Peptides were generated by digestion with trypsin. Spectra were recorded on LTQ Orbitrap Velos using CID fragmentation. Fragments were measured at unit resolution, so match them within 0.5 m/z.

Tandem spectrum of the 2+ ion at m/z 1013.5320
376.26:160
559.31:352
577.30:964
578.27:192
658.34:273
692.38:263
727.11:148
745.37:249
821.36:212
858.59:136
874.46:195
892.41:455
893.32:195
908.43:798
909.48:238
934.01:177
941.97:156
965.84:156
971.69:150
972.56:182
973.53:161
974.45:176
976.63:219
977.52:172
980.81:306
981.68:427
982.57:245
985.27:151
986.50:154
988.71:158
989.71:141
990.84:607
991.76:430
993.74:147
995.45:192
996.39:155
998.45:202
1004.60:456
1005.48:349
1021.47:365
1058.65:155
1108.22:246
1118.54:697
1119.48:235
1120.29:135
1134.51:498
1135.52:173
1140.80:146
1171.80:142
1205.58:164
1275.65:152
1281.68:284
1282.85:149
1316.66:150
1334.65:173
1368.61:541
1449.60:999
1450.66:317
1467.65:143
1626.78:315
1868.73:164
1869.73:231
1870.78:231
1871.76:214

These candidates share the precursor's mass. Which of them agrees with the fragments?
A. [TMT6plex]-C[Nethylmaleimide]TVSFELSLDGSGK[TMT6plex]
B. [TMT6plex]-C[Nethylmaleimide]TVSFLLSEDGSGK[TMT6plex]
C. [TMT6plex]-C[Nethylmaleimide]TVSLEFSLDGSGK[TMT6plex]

[TMT6plex]-C[Nethylmaleimide]TVSFLLSEDGSGK[TMT6plex], candidate B.

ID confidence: almost certain
Peak identities: 376.26 is y1, 559.31 is b2, 577.30 is y4, 578.27 is y4 isotope, 658.34 is b3, 692.38 is y5, 745.37 is b4, 821.36 is y6, 874.46 is b5-H2O, 892.41 is b5, 893.32 is b5 isotope, 908.43 is y7, 909.48 is y7 isotope, 1004.60 is parent-H2O(2+), 1021.47 is y8, 1118.54 is b7, 1119.48 is b7 isotope, 1134.51 is y9, 1135.52 is y9 isotope, 1205.58 is b8, 1281.68 is y10, 1282.85 is y10 isotope, 1316.66 is b9-H2O, 1334.65 is b9, 1368.61 is y11, 1449.60 is b10, 1450.66 is b10 isotope, 1467.65 is y12